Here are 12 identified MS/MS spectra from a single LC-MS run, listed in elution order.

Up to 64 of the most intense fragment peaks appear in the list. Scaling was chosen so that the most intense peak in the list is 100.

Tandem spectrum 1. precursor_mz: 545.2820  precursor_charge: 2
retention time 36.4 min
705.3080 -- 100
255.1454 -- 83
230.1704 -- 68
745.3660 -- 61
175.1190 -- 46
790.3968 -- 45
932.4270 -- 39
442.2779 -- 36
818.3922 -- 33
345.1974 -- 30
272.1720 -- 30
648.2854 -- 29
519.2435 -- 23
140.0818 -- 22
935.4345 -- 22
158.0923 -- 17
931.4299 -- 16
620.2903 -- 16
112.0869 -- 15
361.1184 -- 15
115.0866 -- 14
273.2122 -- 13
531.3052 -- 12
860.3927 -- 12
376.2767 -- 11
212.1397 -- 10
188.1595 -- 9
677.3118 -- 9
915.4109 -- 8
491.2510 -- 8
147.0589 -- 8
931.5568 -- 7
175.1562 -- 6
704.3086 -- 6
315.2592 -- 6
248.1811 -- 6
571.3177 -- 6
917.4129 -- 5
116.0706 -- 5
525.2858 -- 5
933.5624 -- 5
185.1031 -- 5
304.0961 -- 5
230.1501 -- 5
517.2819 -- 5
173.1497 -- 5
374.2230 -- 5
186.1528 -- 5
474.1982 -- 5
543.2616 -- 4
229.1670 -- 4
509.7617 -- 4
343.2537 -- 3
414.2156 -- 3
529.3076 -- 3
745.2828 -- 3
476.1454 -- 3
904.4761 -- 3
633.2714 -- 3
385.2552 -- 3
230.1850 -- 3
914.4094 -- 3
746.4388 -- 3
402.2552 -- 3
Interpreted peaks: 112.0869 imm(R-NH3), 158.0923 y1-NH3, 175.1190 y1, 230.1704 cleaved tag, 255.1454 y2-NH3, 272.1720 y2, 304.0961 int. C[+71.0371]E, 345.1974 b1, 361.1184 int. C[+71.0371]EG, 385.2552 y3, 442.2779 y4, 474.1982 int. C[+71.0371]EGL, 491.2510 a2, 519.2435 b2, 571.3177 y5, 620.2903 a3, 648.2854 b3, 677.3118 a4, 705.3080 b4, 745.3660 y6, 790.3968 a5, 818.3922 b5
Ranked matches:
1) [+229.1629]-DC[+71.0371]EGLPR (0.90)

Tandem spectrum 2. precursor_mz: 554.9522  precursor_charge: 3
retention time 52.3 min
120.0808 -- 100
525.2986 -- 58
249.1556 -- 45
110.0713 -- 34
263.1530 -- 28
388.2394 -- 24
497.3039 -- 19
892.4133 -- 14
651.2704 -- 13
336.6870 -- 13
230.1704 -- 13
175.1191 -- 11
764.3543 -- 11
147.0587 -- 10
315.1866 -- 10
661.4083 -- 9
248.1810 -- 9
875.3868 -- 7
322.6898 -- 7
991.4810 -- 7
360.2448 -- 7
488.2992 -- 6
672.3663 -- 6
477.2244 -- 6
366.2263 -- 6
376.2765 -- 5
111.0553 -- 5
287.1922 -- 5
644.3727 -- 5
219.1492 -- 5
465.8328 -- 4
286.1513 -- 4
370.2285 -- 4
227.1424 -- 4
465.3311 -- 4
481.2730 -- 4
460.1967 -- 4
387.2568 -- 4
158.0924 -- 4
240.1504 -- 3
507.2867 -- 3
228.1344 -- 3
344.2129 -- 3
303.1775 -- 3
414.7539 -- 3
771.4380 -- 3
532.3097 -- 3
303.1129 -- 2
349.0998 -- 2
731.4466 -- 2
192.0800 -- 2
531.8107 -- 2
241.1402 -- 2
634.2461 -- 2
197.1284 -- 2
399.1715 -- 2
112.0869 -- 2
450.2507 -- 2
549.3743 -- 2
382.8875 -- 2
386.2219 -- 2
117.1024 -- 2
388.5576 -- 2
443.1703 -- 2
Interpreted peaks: 110.0713 imm(H), 112.0869 imm(R-NH3), 120.0808 imm(F), 158.0924 y1-NH3, 175.1191 y1, 228.1344 int. VQ, 230.1704 cleaved tag, 263.1530 b3²⁺, 286.1513 y2-NH3, 287.1922 b1, 303.1129 int. C[+71.0371]Q, 303.1775 y2, 336.6870 b4²⁺, 349.0998 int. C[+71.0371]C[+71.0371], 360.2448 a2, 370.2285 b2-H2O, 386.2219 b5²⁺, 388.2394 b2, 450.2507 b6²⁺, 460.1967 y3-NH3, 477.2244 y3, 497.3039 a3, 507.2867 b3-H2O, 525.2986 b3, 634.2461 y4-NH3, 644.3727 a4, 651.2704 y4, 672.3663 b4, 764.3543 y5, 771.4380 b5, 875.3868 y6-NH3, 892.4133 y6, 991.4810 y7
Ranked matches:
1) [+229.1629]-GTHFVQLC[+71.0371]C[+71.0371]QR (0.90)

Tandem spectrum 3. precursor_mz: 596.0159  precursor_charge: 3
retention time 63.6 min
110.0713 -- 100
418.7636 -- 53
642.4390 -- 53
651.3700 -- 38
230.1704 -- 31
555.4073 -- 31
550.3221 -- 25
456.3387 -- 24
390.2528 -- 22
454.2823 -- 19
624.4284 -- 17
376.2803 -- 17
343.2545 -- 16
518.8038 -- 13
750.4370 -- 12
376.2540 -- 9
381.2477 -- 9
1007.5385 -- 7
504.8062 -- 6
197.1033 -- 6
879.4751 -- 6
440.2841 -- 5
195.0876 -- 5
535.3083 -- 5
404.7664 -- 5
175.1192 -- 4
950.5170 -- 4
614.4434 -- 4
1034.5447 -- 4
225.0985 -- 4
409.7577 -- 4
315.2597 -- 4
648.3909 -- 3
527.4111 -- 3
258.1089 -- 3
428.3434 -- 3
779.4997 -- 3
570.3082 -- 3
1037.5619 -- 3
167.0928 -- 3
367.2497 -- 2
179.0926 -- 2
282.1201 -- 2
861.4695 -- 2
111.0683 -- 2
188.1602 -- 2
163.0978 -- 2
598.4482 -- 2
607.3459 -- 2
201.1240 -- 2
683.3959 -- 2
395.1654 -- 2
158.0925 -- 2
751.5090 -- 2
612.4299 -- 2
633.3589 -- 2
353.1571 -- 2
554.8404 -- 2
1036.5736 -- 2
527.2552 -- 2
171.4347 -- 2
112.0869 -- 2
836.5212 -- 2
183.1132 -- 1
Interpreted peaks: 110.0713 imm(H), 167.0928 int. HG-CO, 183.1132 int. VT-H2O, 195.0876 int. HG, 197.1033 int. SH-CO, 201.1240 int. VT, 225.0985 int. SH, 230.1704 cleaved tag, 258.1089 int. GAE, 282.1201 int. SHG, 315.2597 a1, 343.2545 b1, 353.1571 int. SHGA, 376.2803 y1, 381.2477 b5-H2O²⁺, 390.2528 b5²⁺, 395.1654 int. HGAE, 409.7577 b6-H2O²⁺, 418.7636 b6²⁺, 428.3434 a2, 454.2823 b7²⁺, 456.3387 b2, 518.8038 b8²⁺, 527.4111 a3, 550.3221 y2, 555.4073 b3, 614.4434 a4, 624.4284 b4-H2O, 633.3589 y3-H2O, 642.4390 b4, 651.3700 y3, 750.4370 y4, 779.4997 b5, 836.5212 b6, 861.4695 y5-H2O, 879.4751 y5, 950.5170 y6, 1007.5385 y7
Ranked matches:
1) [+229.1629]-LLVSHGAEVTC[+71.0371]K[+229.1629] (0.90)

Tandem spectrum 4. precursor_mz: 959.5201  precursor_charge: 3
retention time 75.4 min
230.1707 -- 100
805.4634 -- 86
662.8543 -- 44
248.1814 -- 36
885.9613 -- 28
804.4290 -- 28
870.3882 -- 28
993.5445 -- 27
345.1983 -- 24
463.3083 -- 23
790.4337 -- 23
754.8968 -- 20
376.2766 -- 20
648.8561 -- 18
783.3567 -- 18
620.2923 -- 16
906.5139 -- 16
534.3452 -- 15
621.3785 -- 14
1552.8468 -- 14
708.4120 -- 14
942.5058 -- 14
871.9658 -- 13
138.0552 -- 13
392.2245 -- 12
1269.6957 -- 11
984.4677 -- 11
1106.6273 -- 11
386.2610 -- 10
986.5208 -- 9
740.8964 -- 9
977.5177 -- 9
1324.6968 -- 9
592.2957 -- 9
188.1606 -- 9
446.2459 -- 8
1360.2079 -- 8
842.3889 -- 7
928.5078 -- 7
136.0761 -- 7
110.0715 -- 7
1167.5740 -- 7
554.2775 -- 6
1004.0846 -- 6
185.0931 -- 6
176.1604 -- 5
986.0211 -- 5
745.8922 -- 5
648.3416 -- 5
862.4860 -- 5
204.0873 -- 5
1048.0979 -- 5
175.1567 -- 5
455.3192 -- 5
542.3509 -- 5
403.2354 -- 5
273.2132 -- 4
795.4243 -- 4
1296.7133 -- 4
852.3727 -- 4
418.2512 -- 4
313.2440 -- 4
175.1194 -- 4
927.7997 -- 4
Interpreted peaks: 136.0761 imm(Y), 185.0931 int. SP, 230.1707 cleaved tag, 345.1983 b1, 376.2766 y1, 403.2354 y6²⁺, 418.2512 a2, 446.2459 b2, 455.3192 int. PK[+229.1629], 463.3083 y2, 534.3452 y3, 542.3509 int. SPK[+229.1629], 592.2957 a3, 620.2923 b3, 621.3785 y4, 662.8543 b7²⁺, 708.4120 y5, 745.8922 b9-H2O²⁺, 754.8968 b9²⁺, 783.3567 b4, 795.4243 b10-H2O²⁺, 804.4290 b10²⁺, 805.4634 y6, 842.3889 a5, 852.3727 b5-H2O, 870.3882 b5, 885.9613 b11²⁺, 906.5139 y7, 942.5058 b12²⁺, 986.0211 b13²⁺, 986.5208 b13²⁺ isotope, 993.5445 y8, 1004.0846 y15²⁺, 1106.6273 y9, 1269.6957 y10, 1296.7133 a7, 1324.6968 b7, 1552.8468 y13
Ranked matches:
1) [+229.1629]-DTC[+71.0371]YSPK[+229.1629]PSVYLSTPSSASK[+229.1629] (0.90)

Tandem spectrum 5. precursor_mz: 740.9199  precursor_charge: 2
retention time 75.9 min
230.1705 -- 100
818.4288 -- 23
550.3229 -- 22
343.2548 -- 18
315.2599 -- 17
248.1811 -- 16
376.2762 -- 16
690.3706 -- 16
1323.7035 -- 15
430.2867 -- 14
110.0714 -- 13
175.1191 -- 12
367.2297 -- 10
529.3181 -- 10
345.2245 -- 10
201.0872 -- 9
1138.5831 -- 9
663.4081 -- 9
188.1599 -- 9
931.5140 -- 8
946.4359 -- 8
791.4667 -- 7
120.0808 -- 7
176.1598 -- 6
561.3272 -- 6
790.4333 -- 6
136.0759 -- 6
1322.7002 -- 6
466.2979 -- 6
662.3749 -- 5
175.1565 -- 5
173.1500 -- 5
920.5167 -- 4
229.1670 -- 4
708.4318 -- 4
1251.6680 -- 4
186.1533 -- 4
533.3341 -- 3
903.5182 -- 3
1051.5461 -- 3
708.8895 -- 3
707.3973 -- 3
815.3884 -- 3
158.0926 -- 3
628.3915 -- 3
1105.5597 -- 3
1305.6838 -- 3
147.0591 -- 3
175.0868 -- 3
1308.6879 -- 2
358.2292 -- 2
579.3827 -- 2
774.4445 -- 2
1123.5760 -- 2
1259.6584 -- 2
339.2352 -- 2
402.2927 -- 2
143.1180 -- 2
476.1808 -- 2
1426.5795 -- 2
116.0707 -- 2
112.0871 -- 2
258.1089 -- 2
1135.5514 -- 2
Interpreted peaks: 230.1705 cleaved tag, 315.2599 a1, 343.2548 b1, 376.2762 y1, 402.2927 a2, 430.2867 b2, 476.1808 int. SMEQ, 533.3341 a3, 550.3229 y2, 561.3272 b3, 662.3749 a4, 663.4081 y3, 690.3706 b4, 774.4445 y4-NH3, 790.4333 a5, 791.4667 y4, 818.4288 b5, 903.5182 a6, 920.5167 y5, 931.5140 b6, 1051.5461 y6, 1105.5597 b7, 1138.5831 y7
Ranked matches:
1) [+229.1629]-LSMEQIC[+71.0371]K[+229.1629] (0.90)

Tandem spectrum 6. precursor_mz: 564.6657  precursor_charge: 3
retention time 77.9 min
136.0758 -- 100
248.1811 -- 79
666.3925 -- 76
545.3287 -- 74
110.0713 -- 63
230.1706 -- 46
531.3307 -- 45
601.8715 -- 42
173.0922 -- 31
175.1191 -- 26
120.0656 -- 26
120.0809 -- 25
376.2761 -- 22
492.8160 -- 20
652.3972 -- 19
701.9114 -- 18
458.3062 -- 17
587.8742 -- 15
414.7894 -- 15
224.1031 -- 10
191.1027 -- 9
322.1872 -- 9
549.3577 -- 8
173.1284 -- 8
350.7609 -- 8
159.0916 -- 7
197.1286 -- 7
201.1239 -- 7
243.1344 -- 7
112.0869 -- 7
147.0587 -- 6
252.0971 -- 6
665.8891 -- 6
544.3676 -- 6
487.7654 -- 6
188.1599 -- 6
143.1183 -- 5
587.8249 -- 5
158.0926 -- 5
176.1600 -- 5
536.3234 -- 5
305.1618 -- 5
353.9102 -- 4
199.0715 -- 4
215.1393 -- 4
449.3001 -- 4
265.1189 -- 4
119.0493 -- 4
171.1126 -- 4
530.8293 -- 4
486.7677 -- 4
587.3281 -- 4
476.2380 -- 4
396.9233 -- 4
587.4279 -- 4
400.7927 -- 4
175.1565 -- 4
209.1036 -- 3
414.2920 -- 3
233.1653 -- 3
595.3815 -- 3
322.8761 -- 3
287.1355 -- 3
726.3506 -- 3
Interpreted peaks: 120.0656 y1, 173.0922 y2-H2O, 191.1027 y2, 230.1706 cleaved tag, 350.7609 b2²⁺, 414.7894 b3²⁺, 449.3001 b4-H2O²⁺, 458.3062 b4²⁺, 536.3234 b5-H2O²⁺, 545.3287 b5²⁺, 587.4279 b1, 601.8715 b6²⁺, 666.3925 b7²⁺, 701.9114 b8²⁺
Ranked matches:
1) [+229.1629]-K[+229.1629]LQSC[+71.0371]LEAVAT (0.90)

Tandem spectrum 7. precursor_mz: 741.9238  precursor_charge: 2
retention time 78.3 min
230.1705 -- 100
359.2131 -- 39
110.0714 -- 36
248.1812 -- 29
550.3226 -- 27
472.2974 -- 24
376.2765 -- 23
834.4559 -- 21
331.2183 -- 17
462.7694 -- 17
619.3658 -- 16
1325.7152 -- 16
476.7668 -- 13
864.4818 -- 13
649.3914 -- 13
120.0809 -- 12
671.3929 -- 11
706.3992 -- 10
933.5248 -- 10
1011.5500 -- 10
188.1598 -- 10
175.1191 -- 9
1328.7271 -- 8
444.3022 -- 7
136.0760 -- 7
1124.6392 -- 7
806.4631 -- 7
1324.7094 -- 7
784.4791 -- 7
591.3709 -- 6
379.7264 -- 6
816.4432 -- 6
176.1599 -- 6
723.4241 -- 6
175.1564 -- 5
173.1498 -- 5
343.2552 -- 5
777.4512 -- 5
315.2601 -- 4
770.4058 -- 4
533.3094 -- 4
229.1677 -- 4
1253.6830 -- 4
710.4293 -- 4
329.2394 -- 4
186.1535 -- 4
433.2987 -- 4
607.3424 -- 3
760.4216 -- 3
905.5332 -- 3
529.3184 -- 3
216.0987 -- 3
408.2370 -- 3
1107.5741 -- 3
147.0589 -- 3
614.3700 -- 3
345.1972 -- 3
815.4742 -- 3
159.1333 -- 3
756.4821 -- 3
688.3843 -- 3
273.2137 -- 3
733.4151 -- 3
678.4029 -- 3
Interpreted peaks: 120.0809 imm(F), 216.0987 int. SQ, 230.1705 cleaved tag, 331.2183 a1, 359.2131 b1, 376.2765 y1, 444.3022 a2, 472.2974 b2, 550.3226 y2, 591.3709 a3, 619.3658 b3, 649.3914 y3, 678.4029 a4, 688.3843 b4-H2O, 706.3992 b4, 733.4151 prec-NH3²⁺, 760.4216 y4-NH3, 777.4512 y4, 806.4631 a5, 816.4432 b5-H2O, 834.4559 b5, 864.4818 y5, 905.5332 a6, 933.5248 b6, 1011.5500 y6, 1107.5741 b7, 1124.6392 y7
Ranked matches:
1) [+229.1629]-ELFSQVC[+71.0371]K[+229.1629] (0.90)

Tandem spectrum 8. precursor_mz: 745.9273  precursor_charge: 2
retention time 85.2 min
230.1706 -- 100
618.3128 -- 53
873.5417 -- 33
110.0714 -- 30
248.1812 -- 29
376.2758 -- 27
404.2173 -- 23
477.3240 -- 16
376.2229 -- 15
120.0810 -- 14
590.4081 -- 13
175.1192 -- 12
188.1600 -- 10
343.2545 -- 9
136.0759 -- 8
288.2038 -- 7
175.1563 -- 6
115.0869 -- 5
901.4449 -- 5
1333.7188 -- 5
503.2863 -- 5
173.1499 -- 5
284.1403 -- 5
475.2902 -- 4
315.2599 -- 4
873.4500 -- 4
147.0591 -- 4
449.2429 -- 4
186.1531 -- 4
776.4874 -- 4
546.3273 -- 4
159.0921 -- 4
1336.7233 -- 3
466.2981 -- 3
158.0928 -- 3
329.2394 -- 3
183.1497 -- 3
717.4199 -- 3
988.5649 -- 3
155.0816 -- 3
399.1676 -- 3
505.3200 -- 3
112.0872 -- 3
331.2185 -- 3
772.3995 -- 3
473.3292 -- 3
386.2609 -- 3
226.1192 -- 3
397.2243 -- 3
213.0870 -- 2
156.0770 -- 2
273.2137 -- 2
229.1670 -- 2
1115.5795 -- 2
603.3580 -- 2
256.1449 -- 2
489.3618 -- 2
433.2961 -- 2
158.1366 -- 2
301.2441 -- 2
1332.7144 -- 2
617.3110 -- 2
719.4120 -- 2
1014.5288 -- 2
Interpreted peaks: 159.0921 imm(W), 230.1706 cleaved tag, 376.2229 a1, 376.2758 y1, 397.2243 int. PWL, 399.1676 int. DPW, 404.2173 b1, 475.2902 a2, 477.3240 y2, 503.2863 b2, 590.4081 y3, 618.3128 b3, 776.4874 y4, 873.4500 a5, 873.5417 y5, 901.4449 b5, 988.5649 y6, 1014.5288 b6, 1115.5795 b7
Ranked matches:
1) [+229.1629]-C[+71.0371]VDPWLTK[+229.1629] (0.90)

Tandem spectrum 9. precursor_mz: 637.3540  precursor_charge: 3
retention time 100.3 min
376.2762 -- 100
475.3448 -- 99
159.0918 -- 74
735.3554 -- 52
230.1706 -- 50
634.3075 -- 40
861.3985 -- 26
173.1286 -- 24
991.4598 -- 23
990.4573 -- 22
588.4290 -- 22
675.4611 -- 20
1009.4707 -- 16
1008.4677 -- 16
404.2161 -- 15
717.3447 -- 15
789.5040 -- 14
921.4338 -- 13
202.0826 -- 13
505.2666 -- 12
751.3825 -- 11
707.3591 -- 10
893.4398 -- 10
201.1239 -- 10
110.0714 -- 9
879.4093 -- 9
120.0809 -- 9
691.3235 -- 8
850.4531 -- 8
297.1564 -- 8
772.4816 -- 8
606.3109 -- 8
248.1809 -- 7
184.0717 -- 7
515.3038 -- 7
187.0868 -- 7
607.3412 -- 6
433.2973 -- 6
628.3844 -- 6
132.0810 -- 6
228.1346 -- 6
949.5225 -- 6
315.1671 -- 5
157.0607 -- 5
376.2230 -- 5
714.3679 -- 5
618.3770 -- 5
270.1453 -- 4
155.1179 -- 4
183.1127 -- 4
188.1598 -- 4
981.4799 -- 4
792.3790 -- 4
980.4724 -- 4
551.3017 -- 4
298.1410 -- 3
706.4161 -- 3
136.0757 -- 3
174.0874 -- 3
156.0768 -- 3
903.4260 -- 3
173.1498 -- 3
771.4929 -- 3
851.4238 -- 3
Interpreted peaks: 159.0918 imm(W), 173.1286 int. SL-CO, 174.0874 int. NS-CO, 183.1127 int. SL-H2O, 184.0717 int. NS-H2O, 201.1239 int. SL, 202.0826 int. NS, 228.1346 int. LN, 230.1706 cleaved tag, 297.1564 int. SLN-H2O, 315.1671 int. SLN, 376.2230 a1, 376.2762 y1, 404.2161 b1, 475.3448 y2, 505.2666 b2, 588.4290 y3, 606.3109 a3, 634.3075 b3, 675.4611 y4, 707.3591 a4, 717.3447 b4-H2O, 735.3554 b4, 771.4929 y5-H2O, 772.4816 y5-NH3, 789.5040 y5, 893.4398 a5, 903.4260 b5-H2O, 921.4338 b5, 980.4724 a6, 981.4799 a6 isotope, 990.4573 b6-H2O, 991.4598 b6-H2O isotope, 1008.4677 b6, 1009.4707 b6 isotope
Ranked matches:
1) [+229.1629]-C[+71.0371]TETWSLNSLVK[+229.1629] (0.90)

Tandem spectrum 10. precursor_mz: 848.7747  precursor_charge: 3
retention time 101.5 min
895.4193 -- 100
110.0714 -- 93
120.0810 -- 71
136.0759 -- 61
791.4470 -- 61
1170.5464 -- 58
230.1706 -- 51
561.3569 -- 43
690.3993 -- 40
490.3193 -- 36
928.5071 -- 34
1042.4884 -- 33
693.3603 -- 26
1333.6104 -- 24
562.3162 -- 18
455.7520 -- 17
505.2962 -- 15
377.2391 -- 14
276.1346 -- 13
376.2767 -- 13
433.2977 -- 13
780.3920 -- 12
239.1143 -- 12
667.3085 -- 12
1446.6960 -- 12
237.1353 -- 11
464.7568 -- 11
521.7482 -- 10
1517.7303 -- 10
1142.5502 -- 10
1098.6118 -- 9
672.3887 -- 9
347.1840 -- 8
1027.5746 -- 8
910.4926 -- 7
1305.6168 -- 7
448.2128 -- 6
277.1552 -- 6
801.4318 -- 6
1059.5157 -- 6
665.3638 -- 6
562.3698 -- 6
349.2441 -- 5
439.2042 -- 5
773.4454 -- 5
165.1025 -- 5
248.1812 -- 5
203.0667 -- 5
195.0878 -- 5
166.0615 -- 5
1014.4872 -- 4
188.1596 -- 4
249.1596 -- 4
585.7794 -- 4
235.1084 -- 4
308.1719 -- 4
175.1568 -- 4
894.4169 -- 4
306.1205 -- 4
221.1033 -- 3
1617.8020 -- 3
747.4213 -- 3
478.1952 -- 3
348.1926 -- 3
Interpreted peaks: 110.0714 imm(H), 120.0810 imm(F), 136.0759 imm(Y), 203.0667 int. SD, 221.1033 int. HT-H2O, 230.1706 cleaved tag, 237.1353 int. VH, 239.1143 int. HT, 249.1596 int. YL-CO, 276.1346 int. FQ, 277.1552 int. YL, 308.1719 int. AVH, 348.1926 int. YLA, 349.2441 a1, 376.2767 y1, 377.2391 b1, 433.2977 y2, 455.7520 y7-H2O²⁺, 464.7568 y7²⁺, 478.1952 int. SDFQ, 490.3193 y3, 505.2962 b2, 561.3569 y4, 562.3162 b3, 665.3638 a4, 672.3887 y5-H2O, 690.3993 y5, 693.3603 b4, 780.3920 b5, 791.4470 y6, 895.4193 b6, 910.4926 y7-H2O, 928.5071 y7, 1014.4872 a7, 1027.5746 y8, 1042.4884 b7, 1098.6118 y9, 1142.5502 a8, 1170.5464 b8, 1305.6168 a9, 1333.6104 b9, 1446.6960 b10, 1517.7303 b11
Ranked matches:
1) (tmt)-FQGMSDFQYLAVHTEAGGK(tmt) (0.99)

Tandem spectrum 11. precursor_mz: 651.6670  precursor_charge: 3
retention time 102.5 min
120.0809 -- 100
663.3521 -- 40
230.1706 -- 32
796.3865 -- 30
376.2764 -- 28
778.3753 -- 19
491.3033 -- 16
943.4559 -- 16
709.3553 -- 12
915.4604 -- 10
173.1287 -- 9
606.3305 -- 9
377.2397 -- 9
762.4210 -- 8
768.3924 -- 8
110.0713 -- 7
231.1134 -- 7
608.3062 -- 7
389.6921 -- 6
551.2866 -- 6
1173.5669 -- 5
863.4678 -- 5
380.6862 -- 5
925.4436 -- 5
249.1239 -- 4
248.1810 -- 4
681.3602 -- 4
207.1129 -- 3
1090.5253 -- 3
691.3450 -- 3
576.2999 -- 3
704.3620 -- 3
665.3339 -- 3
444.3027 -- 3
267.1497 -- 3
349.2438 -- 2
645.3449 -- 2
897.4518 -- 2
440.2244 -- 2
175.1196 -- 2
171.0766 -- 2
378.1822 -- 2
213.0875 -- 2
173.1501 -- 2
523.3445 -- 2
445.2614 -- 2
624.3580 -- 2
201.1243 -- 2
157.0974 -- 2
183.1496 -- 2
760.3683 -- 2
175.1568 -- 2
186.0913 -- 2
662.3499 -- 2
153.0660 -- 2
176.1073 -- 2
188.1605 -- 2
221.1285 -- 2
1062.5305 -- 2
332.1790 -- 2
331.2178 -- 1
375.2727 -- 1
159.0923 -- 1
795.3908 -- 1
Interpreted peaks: 120.0809 imm(F), 157.0974 int. VG, 173.1287 int. TV-CO, 201.1243 int. TV, 221.1285 int. FT-CO, 230.1706 cleaved tag, 231.1134 int. FT-H2O, 249.1239 int. FT, 332.1790 y4²⁺, 349.2438 a1, 376.2764 y1, 377.2397 b1, 491.3033 y2, 551.2866 b2, 606.3305 y3, 608.3062 b3, 645.3449 y4-H2O, 663.3521 y4, 681.3602 a4, 691.3450 b4-H2O, 709.3553 b4, 762.4210 y5, 768.3924 a5, 778.3753 b5-H2O, 796.3865 b5, 863.4678 y6, 915.4604 a6, 925.4436 b6-H2O, 943.4559 b6, 1062.5305 a7, 1090.5253 b7, 1173.5669 b8-H2O
Ranked matches:
1) [+229.1629]-FC[+71.0371]GTSFFTVGDDK[+229.1629] (0.90)

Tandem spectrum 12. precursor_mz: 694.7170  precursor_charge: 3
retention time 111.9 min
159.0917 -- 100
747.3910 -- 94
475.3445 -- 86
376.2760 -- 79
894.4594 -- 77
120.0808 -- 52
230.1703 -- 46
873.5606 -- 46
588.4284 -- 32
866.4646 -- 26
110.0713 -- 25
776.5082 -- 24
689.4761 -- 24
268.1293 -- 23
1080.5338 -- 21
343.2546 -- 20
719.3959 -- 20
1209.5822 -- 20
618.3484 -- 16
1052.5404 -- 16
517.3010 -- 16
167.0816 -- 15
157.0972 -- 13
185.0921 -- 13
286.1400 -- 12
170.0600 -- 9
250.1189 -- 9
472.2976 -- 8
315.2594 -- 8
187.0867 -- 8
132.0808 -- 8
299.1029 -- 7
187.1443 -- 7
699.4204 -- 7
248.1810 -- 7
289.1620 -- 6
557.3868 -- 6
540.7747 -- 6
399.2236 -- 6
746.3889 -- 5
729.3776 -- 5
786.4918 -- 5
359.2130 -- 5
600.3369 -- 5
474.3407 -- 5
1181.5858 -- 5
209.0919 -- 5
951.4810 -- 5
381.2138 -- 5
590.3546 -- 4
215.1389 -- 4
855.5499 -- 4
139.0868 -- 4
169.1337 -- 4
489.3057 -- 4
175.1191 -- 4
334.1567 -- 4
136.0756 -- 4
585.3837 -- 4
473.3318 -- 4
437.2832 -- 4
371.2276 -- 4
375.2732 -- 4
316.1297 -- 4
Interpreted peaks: 120.0808 imm(F), 157.0972 int. PS-CO, 159.0917 imm(W), 167.0816 int. PS-H2O, 185.0921 int. PS, 187.1443 int. TL-CO, 215.1389 int. TL, 230.1703 cleaved tag, 268.1293 int. PST-H2O, 286.1400 int. PST, 315.2594 a1, 316.1297 int. WE, 334.1567 int. FW, 343.2546 b1, 376.2760 y1, 399.2236 int. PSTL, 437.2832 y6²⁺, 475.3445 y2, 489.3057 a2, 517.3010 b2, 588.4284 y3, 590.3546 a3, 600.3369 b3-H2O, 618.3484 b3, 689.4761 y4, 719.3959 a4, 729.3776 b4-H2O, 747.3910 b4, 776.5082 y5, 855.5499 y6-H2O, 866.4646 a5, 873.5606 y6, 894.4594 b5, 1052.5404 a6, 1080.5338 b6, 1181.5858 a7, 1209.5822 b7
Ranked matches:
1) [+229.1629]-LC[+71.0371]TEFWEPSTLVK[+229.1629] (0.90)

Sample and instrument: Source organism: Homo sapiens. Sample details: strain: HUDEP2; material: cells; mixed conditions: wild type and HBB knockout. The proteins were cleaved with trypsin. Fragmentation by HCD; spectra measured on LTQ Orbitrap.